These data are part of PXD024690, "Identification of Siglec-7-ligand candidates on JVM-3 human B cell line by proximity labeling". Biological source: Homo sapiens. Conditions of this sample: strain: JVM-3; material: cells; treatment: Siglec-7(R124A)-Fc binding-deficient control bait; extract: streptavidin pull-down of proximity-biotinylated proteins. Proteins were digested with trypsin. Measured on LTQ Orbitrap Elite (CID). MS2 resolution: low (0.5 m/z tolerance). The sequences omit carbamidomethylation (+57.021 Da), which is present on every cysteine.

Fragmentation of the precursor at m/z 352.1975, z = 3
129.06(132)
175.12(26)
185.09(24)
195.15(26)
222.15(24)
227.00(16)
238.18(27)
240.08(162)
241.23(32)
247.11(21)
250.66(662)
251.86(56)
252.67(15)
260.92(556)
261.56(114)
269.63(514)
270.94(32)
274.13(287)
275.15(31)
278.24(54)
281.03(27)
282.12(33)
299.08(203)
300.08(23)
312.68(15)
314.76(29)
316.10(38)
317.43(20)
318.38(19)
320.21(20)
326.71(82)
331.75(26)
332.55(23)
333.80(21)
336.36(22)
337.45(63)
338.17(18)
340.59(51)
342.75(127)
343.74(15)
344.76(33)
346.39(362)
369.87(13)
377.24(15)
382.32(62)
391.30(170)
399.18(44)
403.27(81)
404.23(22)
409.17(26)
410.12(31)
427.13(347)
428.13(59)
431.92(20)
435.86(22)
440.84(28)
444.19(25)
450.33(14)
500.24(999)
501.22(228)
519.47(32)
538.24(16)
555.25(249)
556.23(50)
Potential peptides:
* [Formyl]-RNQKPEVR [0.85]
Formula: C43H75N17O14 | Share of listed intensity explained: 68% | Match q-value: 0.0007 | Protein: Large ribosomal subunit protein eL24 (RPL24, P83731) | Protein positions: 94-101 | Neutral mass: 1053.571 Da
Annotated peaks: y1 175.12; y2 274.13; y3 403.27; y4 500.24; y4^2+ 250.66; b1 185.09; b2 299.08; b3 427.13; b4 555.25; b5^2+ 326.71; b6^2+ 391.30; b2-NH3 282.12; b3-H2O 409.17; b3-NH3 410.12; a3 399.18; b4-H2O^2+ or b4-NH3^2+ 269.63; precursor-H2O^3+ 346.39; y3 isotope 404.23; b3 isotope 428.13; y4 isotope 501.22; b4 isotope 556.23